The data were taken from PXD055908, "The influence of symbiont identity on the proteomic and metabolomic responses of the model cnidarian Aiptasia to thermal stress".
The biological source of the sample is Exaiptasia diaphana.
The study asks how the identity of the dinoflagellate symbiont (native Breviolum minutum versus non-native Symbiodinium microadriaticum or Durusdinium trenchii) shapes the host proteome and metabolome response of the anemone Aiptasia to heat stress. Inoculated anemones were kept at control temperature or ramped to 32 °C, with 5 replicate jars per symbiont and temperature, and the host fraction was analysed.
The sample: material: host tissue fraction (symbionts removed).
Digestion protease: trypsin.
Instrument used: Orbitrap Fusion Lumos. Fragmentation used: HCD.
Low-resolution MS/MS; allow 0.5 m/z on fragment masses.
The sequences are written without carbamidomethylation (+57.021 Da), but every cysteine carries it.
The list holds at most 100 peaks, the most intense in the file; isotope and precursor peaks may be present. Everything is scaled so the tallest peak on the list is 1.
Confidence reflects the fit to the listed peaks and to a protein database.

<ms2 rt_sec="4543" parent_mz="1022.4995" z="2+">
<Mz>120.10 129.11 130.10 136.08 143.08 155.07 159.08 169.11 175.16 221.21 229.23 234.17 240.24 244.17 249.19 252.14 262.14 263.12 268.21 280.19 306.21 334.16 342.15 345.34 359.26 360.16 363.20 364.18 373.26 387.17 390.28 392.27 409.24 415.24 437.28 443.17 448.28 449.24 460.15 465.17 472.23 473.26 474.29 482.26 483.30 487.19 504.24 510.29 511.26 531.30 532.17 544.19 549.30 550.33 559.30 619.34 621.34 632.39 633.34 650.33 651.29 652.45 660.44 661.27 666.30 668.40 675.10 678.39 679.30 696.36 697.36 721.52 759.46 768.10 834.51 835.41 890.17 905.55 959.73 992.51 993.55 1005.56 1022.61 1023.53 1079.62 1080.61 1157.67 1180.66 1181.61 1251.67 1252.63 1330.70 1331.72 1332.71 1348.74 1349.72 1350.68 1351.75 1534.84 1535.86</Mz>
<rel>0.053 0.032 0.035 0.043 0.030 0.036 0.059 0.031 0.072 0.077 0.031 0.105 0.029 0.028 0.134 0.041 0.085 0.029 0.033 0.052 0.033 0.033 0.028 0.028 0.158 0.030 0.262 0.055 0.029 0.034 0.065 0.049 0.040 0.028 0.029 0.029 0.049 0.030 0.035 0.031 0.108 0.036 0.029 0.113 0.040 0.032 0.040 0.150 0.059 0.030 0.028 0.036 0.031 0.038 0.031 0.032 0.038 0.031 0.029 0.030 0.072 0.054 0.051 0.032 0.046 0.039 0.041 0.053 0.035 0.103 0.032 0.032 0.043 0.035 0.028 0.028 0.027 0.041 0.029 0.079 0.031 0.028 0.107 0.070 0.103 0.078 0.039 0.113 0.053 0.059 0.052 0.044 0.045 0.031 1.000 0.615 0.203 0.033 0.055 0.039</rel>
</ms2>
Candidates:
  TFNFWPATSSANVFDLAR: 0.99
Calculated monoisotopic mass: 2042.9850 Da | Mass error: -0.3 ppm | Share of listed intensity explained: 59% | Bond coverage: 14 of 17 | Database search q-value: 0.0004 | Protein match: Uncharacterized protein (A0A913X1R2) | Position in protein: 151-168 | Taxon: Exaiptasia diaphana | Observed mass: 2042.984 Da
Ion assignments: 1348.74 is y13, 1349.72 is y13 isotope, 363.20 is b3, 359.26 is y3, 510.29 is b4, 249.19 is b2, 1180.66 is y11, 482.26 is a4, 696.36 is b5, 1079.62 is y10, 992.51 is y9, 1080.61 is y10 isotope, 221.21 is a2, 175.16 is y1, 511.26 is b4 isotope, 1251.67 is y12, 159.08 is immonium W, 1534.84 is y14, 364.18 is b3 isotope, 1181.61 is y11 isotope, 120.10 is immonium F, 678.39 is b5-H2O, 1252.63 is y12 isotope, 1331.72 is y13-NH3, 1330.70 is y13-H2O, 905.55 is y8, 1535.86 is y14 isotope, 668.40 is a5, 621.34 is y5, 697.36 is b5 isotope, 229.23 is y2-NH3, 1332.71 is y13-NH3 isotope, 993.55 is y9 isotope, 360.16 is y3 isotope, 474.29 is y4, 834.51 is y7